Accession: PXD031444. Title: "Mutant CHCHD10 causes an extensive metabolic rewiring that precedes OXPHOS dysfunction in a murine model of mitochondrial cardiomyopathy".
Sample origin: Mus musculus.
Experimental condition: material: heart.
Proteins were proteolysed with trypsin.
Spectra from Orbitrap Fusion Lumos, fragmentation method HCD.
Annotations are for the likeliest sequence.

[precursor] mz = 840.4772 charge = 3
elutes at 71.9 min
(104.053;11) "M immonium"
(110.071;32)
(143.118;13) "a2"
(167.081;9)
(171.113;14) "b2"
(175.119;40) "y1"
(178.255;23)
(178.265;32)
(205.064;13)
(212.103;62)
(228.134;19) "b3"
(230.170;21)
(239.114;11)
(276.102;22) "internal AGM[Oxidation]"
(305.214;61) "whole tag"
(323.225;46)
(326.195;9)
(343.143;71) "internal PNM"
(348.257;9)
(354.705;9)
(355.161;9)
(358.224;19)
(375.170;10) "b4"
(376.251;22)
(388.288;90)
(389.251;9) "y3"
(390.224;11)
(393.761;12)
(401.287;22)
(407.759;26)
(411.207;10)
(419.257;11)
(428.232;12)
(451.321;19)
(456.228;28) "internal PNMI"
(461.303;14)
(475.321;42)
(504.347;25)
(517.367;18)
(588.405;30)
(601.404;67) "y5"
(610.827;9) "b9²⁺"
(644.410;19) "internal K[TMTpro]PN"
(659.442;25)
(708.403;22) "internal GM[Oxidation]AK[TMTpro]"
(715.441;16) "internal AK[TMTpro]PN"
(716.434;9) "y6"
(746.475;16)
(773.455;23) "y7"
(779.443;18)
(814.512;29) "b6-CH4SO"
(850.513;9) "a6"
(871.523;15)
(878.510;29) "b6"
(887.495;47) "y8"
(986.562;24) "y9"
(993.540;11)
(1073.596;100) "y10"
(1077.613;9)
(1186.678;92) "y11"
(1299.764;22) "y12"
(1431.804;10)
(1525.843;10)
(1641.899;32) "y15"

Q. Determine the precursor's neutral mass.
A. 2518.410 Da. Working: subtract the proton mass 1.00728 from the m/z, then multiply by 3.

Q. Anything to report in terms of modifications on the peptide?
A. Yes. Modification(s): oxidation on M4 and a TMTpro tag on K6.

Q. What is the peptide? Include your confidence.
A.
1) VAGM[Oxidation]AK[TMTpro]PNMIISVNGDLVTIR, probability 0.99